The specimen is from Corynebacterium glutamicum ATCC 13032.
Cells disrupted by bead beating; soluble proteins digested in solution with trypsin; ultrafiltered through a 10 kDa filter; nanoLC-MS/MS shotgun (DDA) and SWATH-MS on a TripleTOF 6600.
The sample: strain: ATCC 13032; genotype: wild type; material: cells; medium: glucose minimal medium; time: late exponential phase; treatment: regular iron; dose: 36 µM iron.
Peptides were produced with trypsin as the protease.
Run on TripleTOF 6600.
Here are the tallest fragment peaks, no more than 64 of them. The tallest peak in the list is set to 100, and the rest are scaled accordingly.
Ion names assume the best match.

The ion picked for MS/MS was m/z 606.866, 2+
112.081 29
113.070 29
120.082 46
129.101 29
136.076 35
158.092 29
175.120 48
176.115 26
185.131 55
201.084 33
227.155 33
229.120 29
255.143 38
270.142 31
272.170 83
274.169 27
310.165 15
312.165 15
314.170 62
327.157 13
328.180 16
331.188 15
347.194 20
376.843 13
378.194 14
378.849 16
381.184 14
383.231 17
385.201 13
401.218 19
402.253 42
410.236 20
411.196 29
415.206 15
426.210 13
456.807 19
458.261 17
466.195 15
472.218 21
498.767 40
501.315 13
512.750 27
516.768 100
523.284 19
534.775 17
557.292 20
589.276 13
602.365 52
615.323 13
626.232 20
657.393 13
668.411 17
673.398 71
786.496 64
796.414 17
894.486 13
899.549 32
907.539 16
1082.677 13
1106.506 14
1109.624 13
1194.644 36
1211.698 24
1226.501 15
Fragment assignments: 175.120 [y(1)]; 402.253 [y(4)]; 501.315 [y(5)]; 602.365 [y(6)]; 673.398 [y(7)]; 786.496 [y(8)]; 185.131 [b(2)]; 314.170 [b(3)]; 158.092 [y(1)-NH3]
Suggested sequence: IAELLATVGVAR (0.99)
Modified residues: none
Chemical formula: C54H97N15O16
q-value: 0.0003
Protein: Large ribosomal subunit assembly factor BipA (bipA, Q8NRF1)
Protein positions: 278-289
Species: Corynebacterium glutamicum
Stretches of unproven order: I1-A2, G9-A11